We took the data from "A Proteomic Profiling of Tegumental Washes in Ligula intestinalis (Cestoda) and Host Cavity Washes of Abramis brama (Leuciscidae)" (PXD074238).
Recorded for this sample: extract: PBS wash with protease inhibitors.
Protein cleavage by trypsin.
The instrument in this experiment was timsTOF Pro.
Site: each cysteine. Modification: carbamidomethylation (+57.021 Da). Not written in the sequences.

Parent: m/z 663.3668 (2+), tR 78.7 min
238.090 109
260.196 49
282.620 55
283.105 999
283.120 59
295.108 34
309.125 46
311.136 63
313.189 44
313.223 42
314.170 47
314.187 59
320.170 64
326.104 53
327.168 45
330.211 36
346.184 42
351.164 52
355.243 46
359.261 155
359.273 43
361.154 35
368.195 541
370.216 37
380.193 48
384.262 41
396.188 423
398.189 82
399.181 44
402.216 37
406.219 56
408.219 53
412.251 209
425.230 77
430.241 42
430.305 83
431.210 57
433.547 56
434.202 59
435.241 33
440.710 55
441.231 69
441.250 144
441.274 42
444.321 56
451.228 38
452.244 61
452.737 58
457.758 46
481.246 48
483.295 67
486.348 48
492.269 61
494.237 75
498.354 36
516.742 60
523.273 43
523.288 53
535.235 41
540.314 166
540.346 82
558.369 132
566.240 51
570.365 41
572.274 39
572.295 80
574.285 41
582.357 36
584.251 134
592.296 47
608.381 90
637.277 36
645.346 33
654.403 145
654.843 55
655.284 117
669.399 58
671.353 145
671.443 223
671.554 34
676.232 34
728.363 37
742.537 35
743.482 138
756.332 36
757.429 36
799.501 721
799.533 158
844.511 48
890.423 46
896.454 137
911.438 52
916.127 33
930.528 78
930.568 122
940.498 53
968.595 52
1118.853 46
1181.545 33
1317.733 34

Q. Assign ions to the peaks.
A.
260.196 → y2 +LK
359.261 → y3 +V
430.305 → y4 +A
558.369 → y5 +Q
671.443 → y6 +L
799.501 → y8 +GA
930.528 → y9 +M
283.105 → b3 +(pyro)-QGN
396.188 → b4 +L
584.251 → b6 +MG
655.284 → b7 +A
566.240 → b6-H2O
637.277 → b7-H2O
368.195 → a4
654.843 → p-NH3^2+
313.189 → internal ALQ

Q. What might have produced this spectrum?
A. {"(pyro)-QGNLMGALQAVLK": "99%"}

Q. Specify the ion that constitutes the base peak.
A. m/z 283.105 is due to b3, that is, the first 3 residues (QGN), charge 1+.

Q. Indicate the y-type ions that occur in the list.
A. y2, y3, y4, y5, y6, y8 and y9.

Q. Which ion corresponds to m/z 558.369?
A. The peak at m/z 558.369 is y5: the last 5 residues (QAVLK), charge 1+.

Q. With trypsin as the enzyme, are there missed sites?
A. There are none.